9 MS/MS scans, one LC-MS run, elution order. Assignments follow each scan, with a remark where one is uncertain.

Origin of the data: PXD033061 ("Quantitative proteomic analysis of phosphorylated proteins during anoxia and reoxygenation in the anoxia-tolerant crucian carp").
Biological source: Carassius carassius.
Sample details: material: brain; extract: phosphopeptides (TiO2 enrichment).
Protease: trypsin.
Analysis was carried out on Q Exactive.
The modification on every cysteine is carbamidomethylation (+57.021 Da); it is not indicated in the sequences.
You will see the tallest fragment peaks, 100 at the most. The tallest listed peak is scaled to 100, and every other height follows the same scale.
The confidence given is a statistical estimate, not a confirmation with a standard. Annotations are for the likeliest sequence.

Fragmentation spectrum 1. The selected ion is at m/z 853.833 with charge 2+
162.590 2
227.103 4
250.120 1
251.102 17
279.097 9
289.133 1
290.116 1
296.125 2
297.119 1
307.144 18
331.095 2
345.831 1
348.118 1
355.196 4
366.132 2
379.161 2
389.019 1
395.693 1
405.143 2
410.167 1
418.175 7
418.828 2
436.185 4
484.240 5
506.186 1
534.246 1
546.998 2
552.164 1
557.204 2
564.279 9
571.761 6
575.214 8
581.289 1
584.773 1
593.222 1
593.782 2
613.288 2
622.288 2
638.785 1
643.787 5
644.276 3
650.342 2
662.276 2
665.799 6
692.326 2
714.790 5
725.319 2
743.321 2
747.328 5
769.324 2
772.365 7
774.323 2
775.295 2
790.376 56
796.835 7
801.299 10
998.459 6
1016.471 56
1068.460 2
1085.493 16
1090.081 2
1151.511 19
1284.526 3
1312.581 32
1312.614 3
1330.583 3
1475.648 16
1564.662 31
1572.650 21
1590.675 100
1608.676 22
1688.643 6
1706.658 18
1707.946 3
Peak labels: 307.144: y2, 436.185: y3, 564.279: y4, 790.376: y6, 1016.471: y8, 1284.526: y10, 714.790: y12 2+, 279.097: b2, 366.132: b3, 289.133: y2-H2O, 290.116: y2-NH3, 418.175: y3-H2O, 772.365: y6-H2O, 998.459: y8-H2O, 1085.493: y9-H3PO4, 622.288: y11-H3PO4 2+, 1330.583: y12-H3PO4, 665.799: y12-H3PO4 2+, 747.328: y13-H3PO4 2+, 348.118: b3-H2O, 405.143: b4-H2O, 506.186: b5-H2O, 593.222: b6-H3PO4, 251.102: a2, 1706.658: precursor, 355.196: int. PEK, 484.240: int. EPEK, 581.289: int. PEPEK
Sequence: DYSGTS[Phospho]PEPEKECK
Assignment confidence: high, 98%
Cleavages seen: 8 of 13

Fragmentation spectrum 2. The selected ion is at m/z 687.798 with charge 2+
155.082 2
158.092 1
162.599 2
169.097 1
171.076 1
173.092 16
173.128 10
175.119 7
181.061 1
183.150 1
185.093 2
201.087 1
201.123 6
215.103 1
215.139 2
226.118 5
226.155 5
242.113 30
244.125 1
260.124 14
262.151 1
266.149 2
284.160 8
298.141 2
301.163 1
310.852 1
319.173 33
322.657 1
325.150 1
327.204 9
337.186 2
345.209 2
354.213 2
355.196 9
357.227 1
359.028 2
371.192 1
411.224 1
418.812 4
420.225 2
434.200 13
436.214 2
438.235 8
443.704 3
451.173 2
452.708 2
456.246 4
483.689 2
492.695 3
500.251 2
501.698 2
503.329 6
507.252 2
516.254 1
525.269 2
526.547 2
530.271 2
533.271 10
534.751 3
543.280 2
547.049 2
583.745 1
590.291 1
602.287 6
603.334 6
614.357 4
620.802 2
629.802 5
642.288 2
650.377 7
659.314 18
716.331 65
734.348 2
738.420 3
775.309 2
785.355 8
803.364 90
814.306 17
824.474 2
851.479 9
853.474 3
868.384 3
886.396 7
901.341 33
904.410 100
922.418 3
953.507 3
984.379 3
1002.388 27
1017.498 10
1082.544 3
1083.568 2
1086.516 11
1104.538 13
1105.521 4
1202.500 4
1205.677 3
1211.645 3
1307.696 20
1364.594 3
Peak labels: 175.119: y1, 262.151: y2, 319.173: y3, 434.200: y4, 533.271: y5, 814.306: y8, 901.341: y9, 451.173: y9 2+, 1002.388: y10, 501.698: y10 2+, 1202.500: y12, 173.092: b2, 260.124: b3, 158.092: y1-NH3, 301.163: y3-H2O, 602.287: y6-H3PO4, 659.314: y7-H3PO4, 716.331: y8-H3PO4, 803.364: y9-H3PO4, 904.410: y10-H3PO4, 984.379: y10-H2O, 452.708: y10-H3PO4 2+, 492.695: y10-H2O 2+, 1017.498: y11-H3PO4, 1104.538: y12-H3PO4, 155.082: b2-H2O, 242.113: b3-H2O, 355.196: b4-H2O, 456.246: b5-H2O, 543.280: b6-H2O, 173.128: int. SL-CO, 201.123: int. SL, 215.103: int. VD, 215.139: int. LT
Sequence: TASLTSGGS[Phospho]VDGSR
Assignment confidence: high, 99%
Cleavages seen: 10 of 13

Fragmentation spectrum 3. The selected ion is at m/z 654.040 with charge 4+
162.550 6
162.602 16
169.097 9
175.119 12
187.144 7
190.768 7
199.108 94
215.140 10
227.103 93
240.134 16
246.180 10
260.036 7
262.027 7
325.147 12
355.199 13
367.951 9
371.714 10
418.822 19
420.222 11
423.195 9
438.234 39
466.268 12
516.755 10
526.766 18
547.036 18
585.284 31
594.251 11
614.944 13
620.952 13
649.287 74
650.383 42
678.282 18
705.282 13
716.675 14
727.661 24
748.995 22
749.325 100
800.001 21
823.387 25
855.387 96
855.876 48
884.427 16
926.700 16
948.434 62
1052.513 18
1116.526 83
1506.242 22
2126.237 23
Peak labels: 423.195: y3, 649.287: y5, 325.147: y5 2+, 948.434: y8, 1116.526: y10, 855.387: y15 2+, 748.995: y19 3+, 240.134: b3, 749.325: b13 2+, 585.284: y5-CH4SO, 823.387: y15-CH4SO 2+, 516.755: b10-H3PO4 2+, 355.199: int. PEK, 594.251: int. PETEH
Sequence: AAPEPEKT[Phospho]PETEHPAGELPEM[Oxidation]EK
Assignment confidence: fairly high, 90%
Cleavages seen: 7 of 22

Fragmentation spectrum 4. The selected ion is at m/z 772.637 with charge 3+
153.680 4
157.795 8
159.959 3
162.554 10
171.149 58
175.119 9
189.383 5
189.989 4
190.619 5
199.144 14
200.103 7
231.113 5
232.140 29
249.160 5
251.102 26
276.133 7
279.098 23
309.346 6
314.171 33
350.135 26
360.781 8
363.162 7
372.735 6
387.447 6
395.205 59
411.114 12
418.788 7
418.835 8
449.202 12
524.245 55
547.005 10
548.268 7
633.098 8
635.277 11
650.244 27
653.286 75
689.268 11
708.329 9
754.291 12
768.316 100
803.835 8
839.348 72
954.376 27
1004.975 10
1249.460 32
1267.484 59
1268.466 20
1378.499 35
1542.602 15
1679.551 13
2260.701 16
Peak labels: 175.119: y1, 232.140: y2, 395.205: y3, 524.245: y4, 653.286: y5, 768.316: y6, 839.348: y7, 954.376: y8, 199.144: b2, 314.171: b3, 548.268: b5, 635.277: y5-H2O, 1542.602: y13-H3PO4, 171.149: a2, 200.103: int. AQ, 251.102: int. DY-CO, 276.133: int. QF, 279.098: int. DY, 350.135: int. DYA, 449.202: int. VDYA
Sequence: VVDYAQFQES[Phospho]DDADEEYGR
Assignment confidence: high, 99%
Cleavages seen: 11 of 18

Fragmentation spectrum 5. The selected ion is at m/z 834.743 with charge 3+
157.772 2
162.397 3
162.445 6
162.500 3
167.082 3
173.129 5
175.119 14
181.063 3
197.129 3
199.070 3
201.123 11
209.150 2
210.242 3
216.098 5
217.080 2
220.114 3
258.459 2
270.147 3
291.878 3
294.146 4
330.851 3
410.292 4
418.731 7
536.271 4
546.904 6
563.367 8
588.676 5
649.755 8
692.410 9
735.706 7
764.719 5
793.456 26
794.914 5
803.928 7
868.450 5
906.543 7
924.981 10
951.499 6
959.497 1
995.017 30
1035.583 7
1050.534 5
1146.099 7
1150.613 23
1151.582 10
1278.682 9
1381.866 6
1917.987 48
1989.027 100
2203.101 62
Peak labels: 175.119: y1, 563.367: y4, 692.410: y5, 793.456: y6, 906.543: y7, 1035.583: y8, 1150.613: y9, 1278.682: y10, 803.928: y13 2+, 868.450: y14 2+, 924.981: y15 2+, 201.123: b2, 794.914: y13-H2O 2+, 1917.987: y16-H3PO4, 959.497: y16-H3PO4 2+, 1989.027: y17-H3PO4, 995.017: y17-H3PO4 2+, 270.147: b3-H2O, 173.129: a2, 216.098: int. SQ
Sequence: LSSQAS[Phospho]LEEAKQDELTEIFKR
Assignment confidence: high, 99%
Cleavages seen: 12 of 20

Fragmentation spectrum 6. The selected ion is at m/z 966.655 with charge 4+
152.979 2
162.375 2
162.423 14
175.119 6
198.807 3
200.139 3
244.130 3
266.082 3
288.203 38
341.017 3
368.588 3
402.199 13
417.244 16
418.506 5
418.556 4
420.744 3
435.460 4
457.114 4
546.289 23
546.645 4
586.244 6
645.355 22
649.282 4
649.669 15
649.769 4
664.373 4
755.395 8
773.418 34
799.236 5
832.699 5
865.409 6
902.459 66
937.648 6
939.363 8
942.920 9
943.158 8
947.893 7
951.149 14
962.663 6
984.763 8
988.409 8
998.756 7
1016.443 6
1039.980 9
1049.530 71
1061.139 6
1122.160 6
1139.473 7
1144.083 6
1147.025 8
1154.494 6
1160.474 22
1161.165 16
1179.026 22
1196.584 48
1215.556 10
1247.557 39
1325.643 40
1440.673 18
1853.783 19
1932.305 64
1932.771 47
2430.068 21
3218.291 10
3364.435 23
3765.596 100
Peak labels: 175.119: y1, 288.203: y2, 417.244: y3, 546.289: y4, 645.355: y5, 773.418: y6, 902.459: y7, 1049.530: y8, 1196.584: y9, 1325.643: y10, 1440.673: y11, 1179.026: y18 2+, 1247.557: y19 2+, 402.199: b4, 799.236: b7, 755.395: y6-H2O, 1853.783: y14-H2O, 1147.025: y18-CH4SO 2+, 1215.556: y19-CH4SO 2+, 3364.435: y27-H3PO4, 586.244: b6-H3PO4, 947.893: b17-H3PO4 2+, 1016.443: b18-H3PO4 2+, 1932.305: precursor 2+, 200.139: int. AK, 244.130: int. KD
Sequence: SAKDS[Phospho]DDDEEVVHVDRDHFM[Oxidation]DEFFEQVEEIR
Assignment confidence: fairly high, 95%
Cleavages seen: 15 of 30

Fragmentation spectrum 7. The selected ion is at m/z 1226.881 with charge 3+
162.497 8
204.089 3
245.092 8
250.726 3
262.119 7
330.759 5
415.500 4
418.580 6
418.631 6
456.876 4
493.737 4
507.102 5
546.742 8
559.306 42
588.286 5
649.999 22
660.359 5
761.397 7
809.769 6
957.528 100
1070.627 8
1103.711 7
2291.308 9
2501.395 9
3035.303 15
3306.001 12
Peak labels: 559.306: y5, 660.359: y6, 761.397: y7, 957.528: y9, 1070.627: y10, 262.119: b2, 245.092: b2-NH3
Sequence: NFS[Phospho]PLATDIM[Oxidation]SHTCGSLDESADYLPVTTPSVEK
Assignment confidence: very low, 25%
Competing matches: NFSPLATDIM[Oxidation]SHTCGSLDES[Phospho]ADYLPVTTPSVEK (very low, 10%); NFSPLATDIM[Oxidation]SHTCGS[Phospho]LDESADYLPVTTPSVEK (very low, 5%); NFSPLATDIM[Oxidation]S[Phospho]HTCGSLDESADYLPVTTPSVEK (very low, 5%); something unlisted (low, 55%)
Too few site-determining ions to place the modification firmly.

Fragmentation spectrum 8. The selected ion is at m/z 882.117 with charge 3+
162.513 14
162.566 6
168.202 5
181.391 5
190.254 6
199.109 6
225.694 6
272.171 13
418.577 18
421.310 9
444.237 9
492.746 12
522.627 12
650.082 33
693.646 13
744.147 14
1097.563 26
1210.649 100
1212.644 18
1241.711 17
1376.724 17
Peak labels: 272.171: y2, 1097.563: b9, 1210.649: b10, 1376.724: b12-H2O, 199.109: int. PT
Sequence: LPEFRPEEVLPSPTLQSLATS[Phospho]PR
Assignment confidence: very low, 35%
Competing matches: LPEFRPEEVLPS[Phospho]PTLQSLATSPR (very low, 15%); LPEFRPEEVLPSPTLQS[Phospho]LATSPR (very low, 5%); something unlisted (low, 45%)
Too few site-determining ions to place the modification firmly.

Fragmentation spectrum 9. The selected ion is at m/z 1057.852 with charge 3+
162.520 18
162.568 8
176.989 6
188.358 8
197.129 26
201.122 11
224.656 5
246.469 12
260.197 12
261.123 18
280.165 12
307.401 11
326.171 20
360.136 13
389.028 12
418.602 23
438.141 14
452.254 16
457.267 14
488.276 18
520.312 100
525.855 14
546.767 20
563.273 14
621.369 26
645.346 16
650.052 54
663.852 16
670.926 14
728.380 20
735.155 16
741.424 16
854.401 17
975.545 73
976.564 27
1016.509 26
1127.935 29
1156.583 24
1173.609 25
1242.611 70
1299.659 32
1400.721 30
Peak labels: 260.197: y2, 520.312: y4, 621.369: y5, 975.545: y8, 488.276: y8 2+, 1156.583: y9, 457.267: b4, 1299.659: b11, 1400.721: b12, 1173.609: y10-H3PO4, 197.129: b2-H2O, 326.171: b3-H2O, 201.122: int. VT, 261.123: int. PY
Sequence: ITELDKELEEVTMQLQDT[Phospho]PEKTPYIK
Assignment confidence: fairly high, 90%
Cleavages seen: 8 of 25